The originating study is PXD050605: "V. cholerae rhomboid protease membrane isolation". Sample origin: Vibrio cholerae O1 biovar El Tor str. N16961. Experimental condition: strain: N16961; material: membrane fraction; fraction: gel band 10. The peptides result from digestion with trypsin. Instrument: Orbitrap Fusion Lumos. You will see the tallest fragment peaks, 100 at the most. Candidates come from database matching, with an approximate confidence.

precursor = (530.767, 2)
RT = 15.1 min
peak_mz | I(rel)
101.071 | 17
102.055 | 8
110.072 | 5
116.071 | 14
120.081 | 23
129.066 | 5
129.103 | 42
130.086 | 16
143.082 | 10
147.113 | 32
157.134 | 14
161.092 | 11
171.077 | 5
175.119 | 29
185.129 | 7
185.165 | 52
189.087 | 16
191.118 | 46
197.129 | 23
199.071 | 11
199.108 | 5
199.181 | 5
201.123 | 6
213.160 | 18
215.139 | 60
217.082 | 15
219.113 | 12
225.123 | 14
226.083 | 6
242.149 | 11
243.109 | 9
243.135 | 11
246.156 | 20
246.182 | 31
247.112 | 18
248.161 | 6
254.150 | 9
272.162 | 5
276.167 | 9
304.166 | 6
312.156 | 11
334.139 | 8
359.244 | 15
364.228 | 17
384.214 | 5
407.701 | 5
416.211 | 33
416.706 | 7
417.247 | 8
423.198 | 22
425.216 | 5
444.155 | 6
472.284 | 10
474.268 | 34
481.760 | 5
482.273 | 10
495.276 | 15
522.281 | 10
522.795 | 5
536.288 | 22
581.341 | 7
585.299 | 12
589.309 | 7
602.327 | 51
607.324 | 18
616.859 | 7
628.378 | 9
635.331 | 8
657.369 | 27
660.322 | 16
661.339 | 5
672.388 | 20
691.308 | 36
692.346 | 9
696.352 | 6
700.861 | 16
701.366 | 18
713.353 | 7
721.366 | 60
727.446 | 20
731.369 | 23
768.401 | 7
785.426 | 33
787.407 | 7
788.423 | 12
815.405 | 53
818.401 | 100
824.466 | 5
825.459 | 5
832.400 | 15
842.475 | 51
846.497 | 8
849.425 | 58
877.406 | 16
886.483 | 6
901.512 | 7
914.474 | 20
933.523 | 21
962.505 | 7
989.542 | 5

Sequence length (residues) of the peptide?
Length: 9 residues.

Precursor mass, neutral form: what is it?
First m/z − 1.00728, then × 2: 1059.519 Da.

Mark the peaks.
mz,ion
175.119,y1+ +R
246.156,y2+ +A
359.244,y3+ +I
474.268,y4+ +D
602.327,y5+ +Q
731.369,y6+ +E
818.401,y7+ +S
243.135,b2+ +EL
585.299,y5-NH3+
713.353,y6-H2O+
225.123,b2-H2O+
312.156,b3-H2O+
102.055,a1+
215.139,a2+
101.071,imm. Q

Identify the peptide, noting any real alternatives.
ELSEQDIAR 99%
Likely co-fragmented peptide: VLQNALM[Oxidation]TR, 2+, precursor 531.29. Ions: b2+ 213.160, y2+ 276.167, y4+ 536.288, y5+ 607.324, y6+ 721.366, y7+ 849.425, y8+ 962.505